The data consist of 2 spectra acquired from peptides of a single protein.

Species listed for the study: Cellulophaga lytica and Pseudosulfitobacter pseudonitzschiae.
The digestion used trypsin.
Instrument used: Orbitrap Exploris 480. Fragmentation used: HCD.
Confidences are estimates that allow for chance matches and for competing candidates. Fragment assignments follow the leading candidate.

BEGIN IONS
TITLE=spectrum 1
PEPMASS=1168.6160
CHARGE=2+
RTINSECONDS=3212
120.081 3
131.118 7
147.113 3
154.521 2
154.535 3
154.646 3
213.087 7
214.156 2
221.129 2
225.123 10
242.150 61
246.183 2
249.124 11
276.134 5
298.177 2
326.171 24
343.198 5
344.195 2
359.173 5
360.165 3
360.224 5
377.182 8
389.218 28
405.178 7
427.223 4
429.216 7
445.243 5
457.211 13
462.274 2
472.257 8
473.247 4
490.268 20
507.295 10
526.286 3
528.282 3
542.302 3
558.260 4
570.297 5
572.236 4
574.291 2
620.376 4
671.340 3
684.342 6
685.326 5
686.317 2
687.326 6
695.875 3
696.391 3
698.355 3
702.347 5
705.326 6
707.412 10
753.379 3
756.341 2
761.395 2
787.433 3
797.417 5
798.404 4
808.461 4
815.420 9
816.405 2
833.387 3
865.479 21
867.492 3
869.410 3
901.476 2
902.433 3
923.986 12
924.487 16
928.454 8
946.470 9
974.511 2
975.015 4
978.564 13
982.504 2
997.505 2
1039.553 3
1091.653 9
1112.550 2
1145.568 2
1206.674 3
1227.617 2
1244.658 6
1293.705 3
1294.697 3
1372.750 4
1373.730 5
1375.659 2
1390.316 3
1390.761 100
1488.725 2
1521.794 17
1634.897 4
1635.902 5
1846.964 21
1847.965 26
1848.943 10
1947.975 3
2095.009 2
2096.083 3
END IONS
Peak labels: y1 +K at 147.113 | y2 +V at 246.183 | y3 +N at 360.224 | y4 +F at 507.295 | y5 +I at 620.376 | y6 +S at 707.412 | y7 +T at 808.461 | y8 +G at 865.479 | y9 +L at 978.564 | y10 +I at 1091.653 | y11 +D at 1206.674 | y12 +S at 1293.705 | y13 +P at 1390.761 | y13++ at 695.875 | y14 +M at 1521.794 | y14++ at 761.395 | y15 +L at 1634.897 | y17 +PD at 1846.964 | y17++ at 923.986 | y18++ +T at 974.511 | b2 +IQ at 242.150 | b3 +F at 389.218 | b4 +T at 490.268 | b6 +PD at 702.347 | b8 +LM at 946.470 | y3-NH3 at 343.198 | y13-H2O at 1372.750 | y13-NH3 at 1373.730 | b2-NH3 at 225.123 | b4-H2O at 472.257 | b5-NH3 at 570.297 | b6-H2O at 684.342 | b6-NH3 at 685.326 | b7-H2O at 797.417 | b7-NH3 at 798.404 | b8-H2O at 928.454 | b10-H2O at 1112.550 | a2 at 214.156 | a4 at 462.274 | PD internal at 213.087 | FT-CO internal at 221.129 | FT internal at 249.124 | QF internal at 276.134 | PDL internal at 326.171 | QFT-H2O internal at 359.173 | QFT internal at 377.182 | LMPS internal at 429.216 | PDLM internal at 457.211 | PSDIL internal at 526.286 | imm(F) at 120.081 | y17++ 13C at 924.487 | y18++ 13C at 975.015 | y12 13C at 1294.697 | y15 13C at 1635.902 | y17 13C at 1847.965
Call: IQFTPDLMPSDILGTSIFNVK
Confidence in the match: 0.99
Could also be: none found

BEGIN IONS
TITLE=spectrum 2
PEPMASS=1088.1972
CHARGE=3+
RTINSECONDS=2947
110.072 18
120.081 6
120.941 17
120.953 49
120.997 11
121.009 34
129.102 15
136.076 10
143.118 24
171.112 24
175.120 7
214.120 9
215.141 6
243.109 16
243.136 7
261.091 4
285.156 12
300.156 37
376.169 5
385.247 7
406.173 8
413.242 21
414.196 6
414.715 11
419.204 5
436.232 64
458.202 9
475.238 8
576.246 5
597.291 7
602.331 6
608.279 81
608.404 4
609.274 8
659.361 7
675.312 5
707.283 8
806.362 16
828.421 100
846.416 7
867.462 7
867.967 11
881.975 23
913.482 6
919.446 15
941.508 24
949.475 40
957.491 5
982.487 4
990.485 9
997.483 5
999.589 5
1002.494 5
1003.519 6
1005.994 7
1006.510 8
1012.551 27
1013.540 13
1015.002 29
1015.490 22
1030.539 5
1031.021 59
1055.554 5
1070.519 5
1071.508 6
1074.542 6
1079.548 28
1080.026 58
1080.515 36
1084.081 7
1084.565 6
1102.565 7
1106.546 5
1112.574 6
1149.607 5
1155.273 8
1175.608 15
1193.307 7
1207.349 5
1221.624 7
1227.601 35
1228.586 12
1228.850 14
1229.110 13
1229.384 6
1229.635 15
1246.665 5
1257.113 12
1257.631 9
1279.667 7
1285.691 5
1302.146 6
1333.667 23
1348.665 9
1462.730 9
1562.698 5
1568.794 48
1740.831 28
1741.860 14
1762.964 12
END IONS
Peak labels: y1 +R at 175.120 | y5 at 602.331 | y7 +PE at 828.421 | y7++ at 414.715 | y8 +L at 941.508 | y9 +A at 1012.551 | y10 +Y at 1175.608 | y12 +GT at 1333.667 | y13 +E at 1462.730 | y22++ at 1229.110 | b2 +ME at 261.091 | b5 +APF at 576.246 | b6 +M at 707.283 | b7 +V at 806.362 | b8 +L at 919.446 | b9 +A at 990.485 | imm(F) at 120.081 | imm(Y) at 136.076
Call: MEAPFMVLATQNPIEQEGTYALPEAQLDR
Confidence in the match: 0.99
Could also be: none found

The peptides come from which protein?
ATPase associated with various cellular activities AAA_3 (Celly_0211, F0RGM1, Cellulophaga lytica).

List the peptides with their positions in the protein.
IQFTPDLMPSDILGTSIFNVK (81-101), MEAPFMVLATQNPIEQEGTYALPEAQLDR (151-179).

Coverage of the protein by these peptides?
They cover 15% of the protein, 50 of its 328 residues.